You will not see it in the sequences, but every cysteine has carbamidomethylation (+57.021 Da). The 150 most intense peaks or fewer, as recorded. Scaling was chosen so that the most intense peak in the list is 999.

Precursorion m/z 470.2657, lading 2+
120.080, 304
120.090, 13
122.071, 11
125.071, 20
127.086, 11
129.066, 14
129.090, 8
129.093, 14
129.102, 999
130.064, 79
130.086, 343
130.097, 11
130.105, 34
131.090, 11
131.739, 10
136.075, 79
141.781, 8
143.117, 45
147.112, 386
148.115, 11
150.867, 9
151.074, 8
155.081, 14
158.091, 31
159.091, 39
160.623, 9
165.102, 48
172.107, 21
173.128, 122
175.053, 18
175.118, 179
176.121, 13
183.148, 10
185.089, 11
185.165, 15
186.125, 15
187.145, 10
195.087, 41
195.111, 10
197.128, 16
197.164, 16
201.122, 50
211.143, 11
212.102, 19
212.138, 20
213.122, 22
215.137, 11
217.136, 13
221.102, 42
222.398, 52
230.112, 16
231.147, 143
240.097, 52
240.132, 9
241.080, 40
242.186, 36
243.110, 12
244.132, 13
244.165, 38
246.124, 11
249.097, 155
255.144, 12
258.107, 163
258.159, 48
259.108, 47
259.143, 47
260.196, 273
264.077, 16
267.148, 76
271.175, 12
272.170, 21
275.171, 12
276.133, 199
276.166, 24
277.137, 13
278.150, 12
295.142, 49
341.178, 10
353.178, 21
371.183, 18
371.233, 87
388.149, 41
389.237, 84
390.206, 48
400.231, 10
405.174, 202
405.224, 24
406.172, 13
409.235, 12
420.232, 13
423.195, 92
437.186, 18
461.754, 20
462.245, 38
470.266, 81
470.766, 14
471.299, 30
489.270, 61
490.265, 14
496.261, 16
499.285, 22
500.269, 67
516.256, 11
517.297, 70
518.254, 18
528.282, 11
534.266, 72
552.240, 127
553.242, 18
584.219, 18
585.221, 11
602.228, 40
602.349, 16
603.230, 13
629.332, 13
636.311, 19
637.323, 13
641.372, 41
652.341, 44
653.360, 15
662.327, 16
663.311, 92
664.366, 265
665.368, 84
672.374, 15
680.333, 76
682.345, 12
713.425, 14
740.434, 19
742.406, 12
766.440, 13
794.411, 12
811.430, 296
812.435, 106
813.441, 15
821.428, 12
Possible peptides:
1) KFFQEIK | 99%
PTMs: none
Molecular formula: C46H70N10O11
Theoretical neutral mass: 938.5226 Da
Cleavages seen: 6 of 6
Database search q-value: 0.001
Protein match: UBX domain-containing protein 6 (Ubxn6, Q99PL6)
Protein positions: 3-9
Residues the ladder does not order: none
Fragment matches:
147.11,y1
260.20,y2
389.24,y3
517.30,y4
664.37,y5
811.43,y6
276.17,b2
680.33,b5
129.10,y1-H2O
130.09,y1-NH3
242.19,y2-H2O
371.23,y3-H2O
499.29,y4-H2O
500.27,y4-NH3
794.41,y6-NH3
258.16,b2-H2O
259.14,b2-NH3
405.22,b3-H2O
534.27,b4-NH3
267.15,b4-H2O^2+
662.33,b5-H2O
663.31,b5-NH3
652.34,a5
461.75,parent-NH3^2+
470.27,parent^2+
405.17,internal FQE
518.25,internal FQEI
552.24,internal FFQE
120.08,imm(F)
131.09,y1-NH3 13C
148.12,y1 13C
470.77,parent^2+ 13C
553.24,internal FFQE 13C
665.37,y5 13C
812.44,y6 13C
813.44,y6 13C2

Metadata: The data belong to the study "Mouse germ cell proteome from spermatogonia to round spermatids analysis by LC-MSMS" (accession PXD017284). The sample derives from Mus musculus. The protein sample was treated with trypsin for digestion. The instrument in this experiment was Q Exactive HF; ions were fragmented by HCD.